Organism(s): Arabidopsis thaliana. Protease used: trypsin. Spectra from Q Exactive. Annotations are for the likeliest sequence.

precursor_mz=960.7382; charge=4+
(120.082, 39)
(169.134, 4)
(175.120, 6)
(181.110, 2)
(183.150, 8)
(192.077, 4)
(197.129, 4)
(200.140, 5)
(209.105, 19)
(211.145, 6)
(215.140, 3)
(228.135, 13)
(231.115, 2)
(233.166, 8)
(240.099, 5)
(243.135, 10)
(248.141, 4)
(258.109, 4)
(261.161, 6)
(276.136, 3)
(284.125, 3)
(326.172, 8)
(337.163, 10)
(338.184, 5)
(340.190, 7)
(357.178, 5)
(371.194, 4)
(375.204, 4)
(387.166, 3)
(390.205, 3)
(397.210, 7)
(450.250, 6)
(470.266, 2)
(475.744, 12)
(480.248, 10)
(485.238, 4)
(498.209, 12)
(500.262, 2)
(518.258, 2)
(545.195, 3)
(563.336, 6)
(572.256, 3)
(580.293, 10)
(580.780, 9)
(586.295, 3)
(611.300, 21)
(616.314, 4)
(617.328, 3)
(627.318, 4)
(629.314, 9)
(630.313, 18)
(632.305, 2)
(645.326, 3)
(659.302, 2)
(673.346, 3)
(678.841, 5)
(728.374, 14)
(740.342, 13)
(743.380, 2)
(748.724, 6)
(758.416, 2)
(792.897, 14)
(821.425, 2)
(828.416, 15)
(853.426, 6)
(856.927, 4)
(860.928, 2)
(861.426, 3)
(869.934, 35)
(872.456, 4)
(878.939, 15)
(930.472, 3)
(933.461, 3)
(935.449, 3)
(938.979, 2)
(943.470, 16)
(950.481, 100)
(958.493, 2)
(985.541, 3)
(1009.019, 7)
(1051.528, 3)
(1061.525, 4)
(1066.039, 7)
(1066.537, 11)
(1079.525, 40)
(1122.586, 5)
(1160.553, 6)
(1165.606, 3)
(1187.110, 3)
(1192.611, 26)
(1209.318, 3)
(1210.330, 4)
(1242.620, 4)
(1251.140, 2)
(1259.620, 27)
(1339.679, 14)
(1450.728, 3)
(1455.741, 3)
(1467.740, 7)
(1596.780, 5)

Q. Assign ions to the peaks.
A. y7 (950.481); y8 (1079.525); F immonium (120.082); b17-18^2 (869.934); b12 (1259.620); y9 (1192.611); y4 (611.300); b2 (209.105); b12^2 (630.313); b18-18^2 (943.470); b17^2 (878.939); b16^2 (828.416); b15^2 (792.897); y10 (1339.679); b14^2 (728.374); internal-IN (228.135); y5 (740.342); y7^2 (475.744); b20^2 M+1 (1066.537); internal-LE (243.135); b3 (337.163); b11^2 (580.780); internal-PVE (326.172); internal-FI-28 (233.166); internal-PL-28 (183.150); b20^2 (1066.039); y11 (1467.740); internal-PVEA (397.210); internal-LEP (340.190); b19^2 (1009.019); y1 (175.120); b4 (450.250); internal-FI (261.161); b5 (563.336); b21^3 (748.724); y6 (853.426); internal-PL (211.145); b11 (1160.553); internal-NLE (357.178); internal-IN-28 (200.140); y2 (338.184); b13^2 (678.841); internal-EQ-18 (240.099); y12 (1596.780); b21^2 (1122.586); internal-VP (197.129); internal-QF-28 (248.141); internal-FIN (375.204); internal-VP-28 (169.134); internal-EQ (258.109); internal-LEQ (371.194); internal-NLEQ (485.238); y7-17 (933.461); internal-LE-28 (215.140); internal-PVEATF (645.326); internal-QF (276.136); b22^2 (1187.110); b17^3 (586.295); internal-FLE (390.205); b14 (1455.741); b8 (821.425); b9 (958.493); internal-INLE (470.266); b23^2 (1251.140); a2 (181.110)

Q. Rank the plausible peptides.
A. {"AHQLLSNGHSDVPVEATFINLEQFLEPLELC(cam)YR": "99%"}

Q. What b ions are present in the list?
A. b2, b3, b4, b5, b8, b9, b11, b12, b13, b14, b15, b16, b17, b19, b20, b21, b22 and b23.